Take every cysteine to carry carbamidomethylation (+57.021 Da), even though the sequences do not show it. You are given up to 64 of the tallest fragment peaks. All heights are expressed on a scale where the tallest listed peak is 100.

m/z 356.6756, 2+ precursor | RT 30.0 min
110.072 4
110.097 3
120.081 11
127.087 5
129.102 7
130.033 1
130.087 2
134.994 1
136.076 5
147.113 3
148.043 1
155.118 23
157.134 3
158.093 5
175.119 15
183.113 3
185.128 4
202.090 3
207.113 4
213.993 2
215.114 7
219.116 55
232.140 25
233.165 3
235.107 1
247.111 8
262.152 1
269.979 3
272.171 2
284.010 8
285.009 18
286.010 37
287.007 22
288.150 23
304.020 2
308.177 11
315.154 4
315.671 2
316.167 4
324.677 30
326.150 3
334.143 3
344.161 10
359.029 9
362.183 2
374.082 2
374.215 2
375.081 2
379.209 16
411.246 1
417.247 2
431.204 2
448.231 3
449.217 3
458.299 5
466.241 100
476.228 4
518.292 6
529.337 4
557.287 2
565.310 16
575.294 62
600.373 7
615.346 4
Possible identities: {"M[+15.9949]VSFGR": "secure, 99%"}
Chemical formula: C30H49N9O9S
Precursor mass error: -1.0 ppm
Explained intensity: 48%
Backbone bonds with an ion: 5 of 5
Marked peaks:
| m/z | ion |
|---|---|
| 175.119 | y1 |
| 232.140 | y2 |
| 379.209 | y3 |
| 466.241 | y4 |
| 565.310 | y5 |
| 247.111 | b2 |
| 334.143 | b3 |
| 158.093 | y1-NH3 |
| 215.114 | y2-NH3 |
| 362.183 | y3-NH3 |
| 448.231 | y4-H2O |
| 449.217 | y4-NH3 |
| 183.113 | b2-CH4SO |
| 219.116 | a2 |
| 324.677 | parent-CH4SO^2 |
| 207.113 | internal SF-CO |
| 235.107 | internal SF |
| 120.081 | imm(F) |

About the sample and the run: Sample: Homo sapiens. The fragments were produced by HCD.